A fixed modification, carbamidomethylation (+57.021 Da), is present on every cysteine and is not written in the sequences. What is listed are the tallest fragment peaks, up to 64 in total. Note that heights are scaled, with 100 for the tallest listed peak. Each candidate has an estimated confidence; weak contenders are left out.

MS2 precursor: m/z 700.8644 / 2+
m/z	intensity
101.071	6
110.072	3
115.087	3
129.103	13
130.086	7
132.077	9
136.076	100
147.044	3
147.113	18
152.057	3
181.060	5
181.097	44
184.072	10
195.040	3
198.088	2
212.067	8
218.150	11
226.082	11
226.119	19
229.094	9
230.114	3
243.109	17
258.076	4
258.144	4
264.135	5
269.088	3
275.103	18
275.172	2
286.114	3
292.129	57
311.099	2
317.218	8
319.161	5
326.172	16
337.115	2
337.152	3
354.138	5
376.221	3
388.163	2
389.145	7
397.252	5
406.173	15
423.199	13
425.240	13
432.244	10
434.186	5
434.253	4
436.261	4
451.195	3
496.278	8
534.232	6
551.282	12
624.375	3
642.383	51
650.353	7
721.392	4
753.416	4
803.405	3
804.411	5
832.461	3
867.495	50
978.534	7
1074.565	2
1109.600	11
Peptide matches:
1) YQNQPQPLDVAK	firm
Chemical formula: C62H97N17O20 | Theoretical neutral mass: 1399.7096 Da | Error: +3.3 ppm | Explained intensity: 72% | Backbone bonds with an ion: 8 of 11 | Species: Caenorhabditis elegans | Residues the ladder does not order: Y1-Q2, P5-Q6, P7-L8
Peaks accounted for: 101.07 (imm. Q); 129.10 (y1-18); 130.09 (y1-17); 136.08 (imm. Y); 147.11 (y1); 218.15 (y2); 226.12 (internal QP); 243.11 (internal QN); 264.14 (a2); 275.10 (b2-17); 292.13 (b2); 317.22 (y3); 326.17 (internal PLD); 388.16 (b3-18); 389.15 (b3-17); 406.17 (b3); 425.24 (y8-18(2+)); 432.24 (y4); 434.25 (y8(2+)); 496.28 (internal PLDVA); 534.23 (b4); 551.28 (internal PQPLD); 624.38 (y6-18); 642.38 (y6); 650.35 (internal PQPLDV); 753.42 (y7-17); 867.50 (y8); 978.53 (y9-17); 1109.60 (y10)

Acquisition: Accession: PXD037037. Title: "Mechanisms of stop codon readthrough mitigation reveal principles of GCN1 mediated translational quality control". Species listed for the study: Caenorhabditis elegans and Homo sapiens. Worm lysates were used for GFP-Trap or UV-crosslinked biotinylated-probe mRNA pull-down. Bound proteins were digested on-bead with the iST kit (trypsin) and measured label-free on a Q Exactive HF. Proteolysis was carried out with trypsin. Acquisition details: instrument Q Exactive HF, fragmentation HCD.